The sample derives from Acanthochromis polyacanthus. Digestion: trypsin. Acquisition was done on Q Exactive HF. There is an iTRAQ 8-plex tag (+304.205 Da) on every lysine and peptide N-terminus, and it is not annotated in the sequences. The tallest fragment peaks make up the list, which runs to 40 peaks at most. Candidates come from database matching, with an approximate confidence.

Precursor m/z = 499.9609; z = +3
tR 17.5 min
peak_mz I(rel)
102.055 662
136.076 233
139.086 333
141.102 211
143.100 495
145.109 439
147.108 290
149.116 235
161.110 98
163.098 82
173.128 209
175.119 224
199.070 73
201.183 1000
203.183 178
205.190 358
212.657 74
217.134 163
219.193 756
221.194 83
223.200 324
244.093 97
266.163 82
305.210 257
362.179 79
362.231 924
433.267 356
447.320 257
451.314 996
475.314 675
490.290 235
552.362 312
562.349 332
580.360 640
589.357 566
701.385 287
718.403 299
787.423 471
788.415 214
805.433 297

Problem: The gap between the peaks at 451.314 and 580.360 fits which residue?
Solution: The gap is 129.046, which matches glutamate (E), residue mass 129.043.

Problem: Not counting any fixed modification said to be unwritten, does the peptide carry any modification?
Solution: No, there is none to report.

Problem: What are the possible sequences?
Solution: GLNESLEK (99%)

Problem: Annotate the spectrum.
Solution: y1 = 451.31, y2 = 580.36, b1 = 362.23, b2 = 475.31, b3 = 589.36, b4 = 718.40, b5 = 805.43, y2-H2O = 562.35, b5-H2O = 787.42, b5-NH3 = 788.42, a2 = 447.32, internal NE = 244.09, imm(E) = 102.06, whole tag = 305.21

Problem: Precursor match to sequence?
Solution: Theoretical m/z = 499.9626, thus error = -3.4 ppm.

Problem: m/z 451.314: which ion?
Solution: m/z 451.314 is identified as y1, representing the last residue (K), charge 1+.

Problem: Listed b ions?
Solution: b1, b2, b3, b4 and b5.